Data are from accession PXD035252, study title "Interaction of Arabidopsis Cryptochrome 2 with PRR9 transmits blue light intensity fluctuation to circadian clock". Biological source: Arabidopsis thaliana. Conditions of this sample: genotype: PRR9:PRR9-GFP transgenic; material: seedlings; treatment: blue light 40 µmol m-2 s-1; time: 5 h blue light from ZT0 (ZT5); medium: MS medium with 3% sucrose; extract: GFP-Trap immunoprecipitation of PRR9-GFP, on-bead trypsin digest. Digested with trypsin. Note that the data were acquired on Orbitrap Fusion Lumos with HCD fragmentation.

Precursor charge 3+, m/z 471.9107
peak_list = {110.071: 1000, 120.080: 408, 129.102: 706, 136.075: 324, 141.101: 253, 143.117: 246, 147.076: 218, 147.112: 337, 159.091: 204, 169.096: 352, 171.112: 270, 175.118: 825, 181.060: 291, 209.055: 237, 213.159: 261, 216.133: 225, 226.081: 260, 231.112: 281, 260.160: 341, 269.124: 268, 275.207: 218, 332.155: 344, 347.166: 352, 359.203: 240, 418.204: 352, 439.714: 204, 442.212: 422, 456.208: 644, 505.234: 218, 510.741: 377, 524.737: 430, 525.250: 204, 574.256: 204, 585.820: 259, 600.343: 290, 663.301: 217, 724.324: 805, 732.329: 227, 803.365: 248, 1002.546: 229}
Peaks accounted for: 147.112 = y1; 275.207 = y2; 1002.546 = y8; 585.820 = y10(2+); 129.102 = y1-H2O; 226.081 = b2-H2O
Match: ENPALQDEIEKK
Match confidence: fairly high
Modifications: none
Elemental formula: C60H100N16O23
Calculated mass: 1412.7147 Da
Explained intensity: 15%
Neutral mass: 1412.710 Da
Order not fixed by the main ion series: E1-N2, P3-A4, L5-E10